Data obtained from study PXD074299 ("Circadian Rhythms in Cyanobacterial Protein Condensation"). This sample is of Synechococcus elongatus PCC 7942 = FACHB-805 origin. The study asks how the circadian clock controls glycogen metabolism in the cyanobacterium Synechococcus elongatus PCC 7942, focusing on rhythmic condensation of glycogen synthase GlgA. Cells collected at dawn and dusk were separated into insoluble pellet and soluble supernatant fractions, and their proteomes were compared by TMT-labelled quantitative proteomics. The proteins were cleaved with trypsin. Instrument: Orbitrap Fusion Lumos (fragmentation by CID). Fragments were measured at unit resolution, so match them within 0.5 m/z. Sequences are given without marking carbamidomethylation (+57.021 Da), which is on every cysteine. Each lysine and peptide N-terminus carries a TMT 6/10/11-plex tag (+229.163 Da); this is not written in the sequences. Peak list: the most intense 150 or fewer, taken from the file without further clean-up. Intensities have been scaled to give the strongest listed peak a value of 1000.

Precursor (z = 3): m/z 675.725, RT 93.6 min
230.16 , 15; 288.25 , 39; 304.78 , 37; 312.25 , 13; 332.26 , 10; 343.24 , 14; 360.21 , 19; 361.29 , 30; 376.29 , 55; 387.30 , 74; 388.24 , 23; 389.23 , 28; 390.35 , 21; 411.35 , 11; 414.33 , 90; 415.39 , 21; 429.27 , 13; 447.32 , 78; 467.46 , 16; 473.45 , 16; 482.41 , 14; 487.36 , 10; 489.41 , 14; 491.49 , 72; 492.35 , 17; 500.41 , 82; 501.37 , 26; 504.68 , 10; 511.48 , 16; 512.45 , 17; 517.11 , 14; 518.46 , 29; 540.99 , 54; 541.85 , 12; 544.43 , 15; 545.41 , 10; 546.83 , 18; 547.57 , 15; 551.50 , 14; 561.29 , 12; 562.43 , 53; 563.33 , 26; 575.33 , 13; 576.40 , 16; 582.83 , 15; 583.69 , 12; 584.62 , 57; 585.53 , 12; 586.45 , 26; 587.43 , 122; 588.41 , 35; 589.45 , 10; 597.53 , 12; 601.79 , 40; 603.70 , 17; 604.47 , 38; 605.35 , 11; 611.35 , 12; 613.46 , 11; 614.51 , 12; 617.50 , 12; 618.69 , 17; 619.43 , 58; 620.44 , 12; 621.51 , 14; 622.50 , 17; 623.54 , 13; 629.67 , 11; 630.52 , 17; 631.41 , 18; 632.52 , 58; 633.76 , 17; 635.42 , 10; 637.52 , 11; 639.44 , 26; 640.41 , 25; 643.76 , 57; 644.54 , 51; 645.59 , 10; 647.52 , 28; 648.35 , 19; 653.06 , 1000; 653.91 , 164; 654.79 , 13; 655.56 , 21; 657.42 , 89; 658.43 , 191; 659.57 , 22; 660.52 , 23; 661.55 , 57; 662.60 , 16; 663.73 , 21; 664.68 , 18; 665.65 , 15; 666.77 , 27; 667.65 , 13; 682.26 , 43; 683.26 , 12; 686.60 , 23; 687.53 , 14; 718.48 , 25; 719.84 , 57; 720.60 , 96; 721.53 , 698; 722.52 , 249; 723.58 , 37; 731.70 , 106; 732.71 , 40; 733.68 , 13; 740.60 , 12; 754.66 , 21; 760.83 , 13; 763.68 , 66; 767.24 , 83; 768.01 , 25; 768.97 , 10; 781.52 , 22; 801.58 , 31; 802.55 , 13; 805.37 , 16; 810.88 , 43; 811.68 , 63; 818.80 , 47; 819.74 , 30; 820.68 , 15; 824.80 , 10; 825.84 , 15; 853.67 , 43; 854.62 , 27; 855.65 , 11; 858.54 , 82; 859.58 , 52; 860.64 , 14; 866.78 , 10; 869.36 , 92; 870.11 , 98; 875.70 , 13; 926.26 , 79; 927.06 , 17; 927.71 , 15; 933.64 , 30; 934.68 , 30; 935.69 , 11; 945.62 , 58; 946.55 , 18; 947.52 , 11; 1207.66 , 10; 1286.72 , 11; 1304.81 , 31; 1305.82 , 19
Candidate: LAPPIPDFSGDVSLVLR
Certainty: confident, 99%
Other candidates: none in contention
Molecular formula: C91[13C]4H154N21[15N]O26
Calculated monoisotopic mass: 2024.1509 Da
Share of listed intensity explained: 45%
Protein: 7,8-dihydroneopterin aldolase (Synpcc7942_0040, Q31S97)
Position in protein: 100-116
Taxon: Synechococcus elongatus
Stretches of unproven order: L1-A2, P3-I5, P6-D7, L16-R17
Peak identities:
653.06 → y12^2+
721.53 → b5
722.52 → b5 M+1
587.43 → y5
869.36 → b15^2+
414.33 → b2
500.41 → y4
858.54 → y8
387.30 → y3
945.62 → y9
540.99 → b8^2+
859.58 → y8 M+1
288.25 → y2
588.41 → y5 M+1
801.58 → y7
1304.81 → y12
933.64 → b7
501.37 → y4 M+1
686.60 → y6
388.24 → y3 M+1
415.39 → b2 M+1
1305.82 → y12 M+1
946.55 → y9 M+1
687.53 → y6 M+1
802.55 → y7 M+1